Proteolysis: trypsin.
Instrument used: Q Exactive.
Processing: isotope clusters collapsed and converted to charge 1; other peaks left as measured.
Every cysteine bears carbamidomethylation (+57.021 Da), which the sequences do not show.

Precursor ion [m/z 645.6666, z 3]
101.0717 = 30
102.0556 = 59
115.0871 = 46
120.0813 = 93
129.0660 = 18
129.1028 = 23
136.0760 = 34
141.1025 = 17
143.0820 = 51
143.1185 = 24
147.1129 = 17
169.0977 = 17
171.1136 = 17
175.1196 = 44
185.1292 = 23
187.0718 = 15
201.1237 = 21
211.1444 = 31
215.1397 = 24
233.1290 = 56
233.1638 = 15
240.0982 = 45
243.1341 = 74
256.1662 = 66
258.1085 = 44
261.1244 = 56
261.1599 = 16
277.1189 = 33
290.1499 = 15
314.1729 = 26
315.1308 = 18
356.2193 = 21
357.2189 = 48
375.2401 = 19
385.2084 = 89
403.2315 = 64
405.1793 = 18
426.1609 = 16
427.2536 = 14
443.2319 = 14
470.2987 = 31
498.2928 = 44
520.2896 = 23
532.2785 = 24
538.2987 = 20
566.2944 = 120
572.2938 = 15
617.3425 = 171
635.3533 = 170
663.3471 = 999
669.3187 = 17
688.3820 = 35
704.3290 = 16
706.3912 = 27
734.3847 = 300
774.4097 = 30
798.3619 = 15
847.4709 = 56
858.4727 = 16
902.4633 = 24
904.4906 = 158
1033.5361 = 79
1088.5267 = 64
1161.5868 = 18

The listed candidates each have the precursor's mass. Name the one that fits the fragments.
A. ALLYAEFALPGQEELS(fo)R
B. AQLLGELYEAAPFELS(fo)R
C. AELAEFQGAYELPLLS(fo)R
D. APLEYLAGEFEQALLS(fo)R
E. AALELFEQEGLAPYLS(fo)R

E, AALELFEQEGLAPYLS(fo)R. Series b and y, matched ions: 5 for A, 4 for B, 5 for C, 4 for D and 17 for E.

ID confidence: 0.90
Peak annotations: 101.0717 imm. Q; 102.0556 imm. E; 115.0871 a2; 120.0813 imm. F; 136.0760 imm. Y; 141.1025 internal-AP-28; 143.0820 b2; 143.1185 internal-GL-28; 169.0977 internal-AP; 171.1136 internal-GL; 175.1196 y1; 185.1292 internal-AL; 187.0718 internal-EG; 215.1397 internal-LE-28; 233.1290 internal-PY-28; 233.1638 internal-LF-28; 240.0982 internal-EQ-18; 243.1341 internal-LE; 256.1662 b3; 258.1085 internal-EQ; 261.1244 internal-PY; 261.1599 internal-LF; 277.1189 internal-FE; 290.1499 y2; 314.1729 internal-ALE; 315.1308 internal-QEG; 356.2193 internal-LEL; 385.2084 b4; 403.2315 y3; 405.1793 internal-FEQ; 427.2536 internal-ALEL; 470.2987 a5; 498.2928 b5; 566.2944 y4; 572.2938 y10-18^2+; 663.3471 y5; 734.3847 y6; 774.4097 b7; 847.4709 y7; 902.4633 b8; 904.4906 y8; 1033.5361 y9; 1088.5267 b10; 1161.5868 y10